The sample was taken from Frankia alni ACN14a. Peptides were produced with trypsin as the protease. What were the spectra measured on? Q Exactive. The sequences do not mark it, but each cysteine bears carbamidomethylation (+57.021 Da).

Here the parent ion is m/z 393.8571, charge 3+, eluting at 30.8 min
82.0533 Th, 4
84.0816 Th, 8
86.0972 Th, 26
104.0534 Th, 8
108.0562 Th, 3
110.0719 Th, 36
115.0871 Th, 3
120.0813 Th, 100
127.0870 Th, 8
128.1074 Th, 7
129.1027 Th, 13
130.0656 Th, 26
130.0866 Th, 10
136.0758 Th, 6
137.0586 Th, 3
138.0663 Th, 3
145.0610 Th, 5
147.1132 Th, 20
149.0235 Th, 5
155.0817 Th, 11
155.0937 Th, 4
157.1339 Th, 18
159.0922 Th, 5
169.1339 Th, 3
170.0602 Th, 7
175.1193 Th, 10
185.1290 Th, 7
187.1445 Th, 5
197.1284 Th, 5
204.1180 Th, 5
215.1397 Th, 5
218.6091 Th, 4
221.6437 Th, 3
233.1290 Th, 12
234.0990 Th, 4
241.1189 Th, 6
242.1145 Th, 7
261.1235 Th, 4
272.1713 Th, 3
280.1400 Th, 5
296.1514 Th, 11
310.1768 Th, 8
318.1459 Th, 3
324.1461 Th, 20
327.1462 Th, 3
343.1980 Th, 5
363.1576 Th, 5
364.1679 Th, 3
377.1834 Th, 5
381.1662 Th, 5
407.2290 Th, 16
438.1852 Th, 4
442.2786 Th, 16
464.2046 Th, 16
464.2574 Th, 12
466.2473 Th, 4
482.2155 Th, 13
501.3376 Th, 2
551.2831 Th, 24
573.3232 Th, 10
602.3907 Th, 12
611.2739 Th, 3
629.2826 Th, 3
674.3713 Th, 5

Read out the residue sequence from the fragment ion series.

The precursor has m/z 393.8571 and charge 3+, which gives a neutral mass of 1178.549 Da.

y series read C-terminus first; origin at water plus a proton (19.018):
y1 147.1132: +128.0954 = K
y2 310.1768: +163.0636 = Y
y3 407.2290: +97.0522 = P
y5 551.2831: +144.0541 = a gap, perhaps G + S
Taking the last y ion from MH+ leaves 628.27 = a gap, not read here

b ladder from the N-terminus, baseline proton = 1.007:
b2 324.1461: +323.1388 = a gap, perhaps H + W
b3 381.1662: +57.0201 = G
b4 482.2155: +101.0493 = T
b5 629.2826: +147.0671 = F

From these steps alone: [gap 323.1388]GTF[gap 144.0541]PYK.

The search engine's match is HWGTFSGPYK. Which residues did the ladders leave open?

HW accounts for the 323.1388 gap (calc. 323.138).
SG accounts for the 144.0541 gap (calc. 144.053).
The peptide's calculated mass is 1178.551 Da.

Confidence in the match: 99%
Labelled peaks: 84.0816 imm(K-NH3), 110.0719 imm(H), 120.0813 imm(F), 127.0870 internal-GP-CO, 129.1027 y1-H2O, 130.0866 y1-NH3, 136.0758 imm(Y), 145.0610 internal-SG, 147.1132 y1, 155.0817 internal-GP, 159.0922 imm(W), 204.1180 y3 2+, 233.1290 internal-PY-CO, 242.1145 internal-SGP, 261.1235 internal-PY, 296.1514 a2, 310.1768 y2, 318.1459 internal-GPY, 324.1461 b2, 363.1576 b3-H2O, 381.1662 b3, 407.2290 y3, 464.2046 b4-H2O, 482.2155 b4, 551.2831 y5, 611.2739 b5-H2O, 629.2826 b5